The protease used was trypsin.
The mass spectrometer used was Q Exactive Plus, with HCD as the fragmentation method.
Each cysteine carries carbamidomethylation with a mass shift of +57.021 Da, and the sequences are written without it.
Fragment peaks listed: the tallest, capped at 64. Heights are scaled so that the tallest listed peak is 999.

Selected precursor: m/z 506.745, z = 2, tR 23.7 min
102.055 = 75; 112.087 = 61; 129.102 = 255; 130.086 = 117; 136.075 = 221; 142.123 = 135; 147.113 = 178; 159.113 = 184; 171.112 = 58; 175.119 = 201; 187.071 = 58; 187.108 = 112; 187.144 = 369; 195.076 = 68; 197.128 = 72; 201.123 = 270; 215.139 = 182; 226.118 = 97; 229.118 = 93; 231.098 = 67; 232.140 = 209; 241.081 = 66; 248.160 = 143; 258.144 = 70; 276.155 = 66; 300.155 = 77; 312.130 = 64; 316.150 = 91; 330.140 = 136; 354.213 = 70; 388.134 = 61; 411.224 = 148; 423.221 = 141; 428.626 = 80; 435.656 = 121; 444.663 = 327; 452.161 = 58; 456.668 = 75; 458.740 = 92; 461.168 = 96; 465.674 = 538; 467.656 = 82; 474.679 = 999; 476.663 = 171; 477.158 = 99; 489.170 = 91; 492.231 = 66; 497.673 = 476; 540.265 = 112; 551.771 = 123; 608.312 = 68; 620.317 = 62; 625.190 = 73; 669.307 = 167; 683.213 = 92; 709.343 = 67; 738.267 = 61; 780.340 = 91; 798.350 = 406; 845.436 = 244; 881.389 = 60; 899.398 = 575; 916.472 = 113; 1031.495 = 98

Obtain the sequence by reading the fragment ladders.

The precursor ion at m/z 506.745 carries charge 2+, so its neutral mass is 1011.475 Da.

Stepping through the y ions from the C-terminus, beginning from water plus a proton (19.018):
y1 147.113: +128.095 = K
y2 248.160: +101.047 = T
y3 411.224: +163.064 = Y
y4 540.265: +129.041 = E
y5 669.307: +129.042 = E
y6 798.350: +129.043 = E
y7 899.398: +101.048 = T
From the last y ion up to MH+: 113.08 = L/I

The matched peptide reads ITEEEYTK and has a calculated mass of 1011.476 Da. The steps do not tell L from I, so the letters chosen there are not shown by the ladders.

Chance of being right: 99%
Identified fragments:
* 147.113 = y1
* 248.160 = y2
* 411.224 = y3
* 540.265 = y4
* 669.307 = y5
* 798.350 = y6
* 899.398 = y7
* 215.139 = b2
* 129.102 = y1-H2O
* 130.086 = y1-NH3
* 780.340 = y6-H2O
* 881.389 = y7-H2O
* 197.128 = b2-H2O
* 187.144 = a2
* 388.134 = int. EEE
* 102.055 = Imm-E
* 136.075 = Imm-Y